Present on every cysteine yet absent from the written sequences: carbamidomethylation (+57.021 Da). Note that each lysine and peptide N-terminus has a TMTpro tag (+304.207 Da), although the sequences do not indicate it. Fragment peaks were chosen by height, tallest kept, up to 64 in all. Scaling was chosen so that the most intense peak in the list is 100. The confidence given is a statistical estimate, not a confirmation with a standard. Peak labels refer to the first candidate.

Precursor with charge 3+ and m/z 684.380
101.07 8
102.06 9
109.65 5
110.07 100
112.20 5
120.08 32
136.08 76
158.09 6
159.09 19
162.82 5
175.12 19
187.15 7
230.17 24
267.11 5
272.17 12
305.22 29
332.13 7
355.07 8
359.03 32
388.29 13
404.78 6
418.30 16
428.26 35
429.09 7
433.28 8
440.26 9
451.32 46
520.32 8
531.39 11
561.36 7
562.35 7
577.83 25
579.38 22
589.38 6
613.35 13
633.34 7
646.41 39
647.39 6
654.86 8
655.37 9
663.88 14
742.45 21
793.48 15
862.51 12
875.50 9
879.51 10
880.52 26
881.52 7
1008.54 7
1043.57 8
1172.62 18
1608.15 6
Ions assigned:
451.32 → y1
579.38 → y2
742.45 → y3
879.51 → y4
440.26 → y4++
1008.54 → y5
418.30 → b1
531.39 → b2
646.41 → b3
793.48 → b4
880.52 → b5
1043.57 → b6
1172.62 → b7
562.35 → y2-NH3
862.51 → b5-H2O
267.11 → int(EH)
101.07 → imm. Q
102.06 → imm. E
110.07 → imm. H
120.08 → imm. F
136.08 → imm. Y
305.22 → intact tag
Peptide matches:
1. LLDFSYEHYQK (almost certain, 99%)
Modifications: only the fixed ones
Share of listed intensity explained: 60%
Bond coverage: 10 of 10
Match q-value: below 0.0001
Protein match: BOS complex subunit NCLN (Ncln, Q8VCM8)
Position in protein: 89-99
Taxon: Mus musculus
Measured neutral mass: 2050.118 Da
Residues the ladder does not order: none

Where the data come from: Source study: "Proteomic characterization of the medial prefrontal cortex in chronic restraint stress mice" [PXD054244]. Sample origin: Mus musculus. Conditions of this sample: material: medial prefrontal cortex. Digest: trypsin. Measured on Orbitrap Fusion Lumos.